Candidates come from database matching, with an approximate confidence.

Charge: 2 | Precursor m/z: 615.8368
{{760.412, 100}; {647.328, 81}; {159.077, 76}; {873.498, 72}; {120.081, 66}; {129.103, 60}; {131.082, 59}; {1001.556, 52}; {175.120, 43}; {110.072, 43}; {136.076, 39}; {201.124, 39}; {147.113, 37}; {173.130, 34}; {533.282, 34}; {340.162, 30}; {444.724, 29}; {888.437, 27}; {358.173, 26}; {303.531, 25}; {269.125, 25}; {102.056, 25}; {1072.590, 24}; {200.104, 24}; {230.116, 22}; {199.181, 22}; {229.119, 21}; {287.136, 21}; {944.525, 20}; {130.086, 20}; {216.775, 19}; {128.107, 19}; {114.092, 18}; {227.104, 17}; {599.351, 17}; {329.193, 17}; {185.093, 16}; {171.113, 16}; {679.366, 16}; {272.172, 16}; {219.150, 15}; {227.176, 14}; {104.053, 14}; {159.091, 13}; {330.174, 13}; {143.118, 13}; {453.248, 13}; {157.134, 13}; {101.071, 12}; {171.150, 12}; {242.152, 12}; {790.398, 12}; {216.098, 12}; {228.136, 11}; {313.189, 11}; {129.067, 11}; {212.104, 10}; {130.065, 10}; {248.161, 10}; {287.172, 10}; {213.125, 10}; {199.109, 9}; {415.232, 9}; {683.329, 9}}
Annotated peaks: 101.071 is int(AG-CO) | 120.081 is imm. F | 129.067 is int(AG) | 131.082 is a_2+ | 159.077 is b_2+ | 175.120 is y_1+ | 199.181 is int(LL-CO) | 200.104 is int(AAG) | 212.104 is b_3-H2O+ | 227.176 is int(LL) | 228.136 is int(LN) | 230.116 is b_3+ | 242.152 is int(GAL) | 269.125 is b_4-H2O+ | 272.172 is y_2+ | 287.136 is b_4+ | 313.189 is int(AGAL) | 329.193 is y_3+ | 340.162 is b_5-H2O+ | 358.173 is b_5+ | 453.248 is b_6-H2O+ | 533.282 is y_5+ | 647.328 is y_6+ | 760.412 is y_7+ | 873.498 is y_8+ | 944.525 is y_9+ | 1001.556 is y_10+ | 1072.590 is y_11+
Top candidate: SAAGALLNGFGPR
Match probability: 0.99
Precursor mass error: +6.0 ppm
Cleavages seen: 10 of 12
Residues the ladder does not order: S1-A2, G9-F10

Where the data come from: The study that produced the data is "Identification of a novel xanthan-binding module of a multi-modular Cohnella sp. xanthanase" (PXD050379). The material is from Cohnella sp. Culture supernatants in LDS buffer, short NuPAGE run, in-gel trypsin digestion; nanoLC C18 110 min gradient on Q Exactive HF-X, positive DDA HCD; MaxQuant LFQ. Sample conditions: strain: 56 VKM B-36720; genome: JAZDQE000000000; material: culture supernatant (secretome); extract: in-gel tryptic digest. The digestion used trypsin. Which fragmentation method? HCD.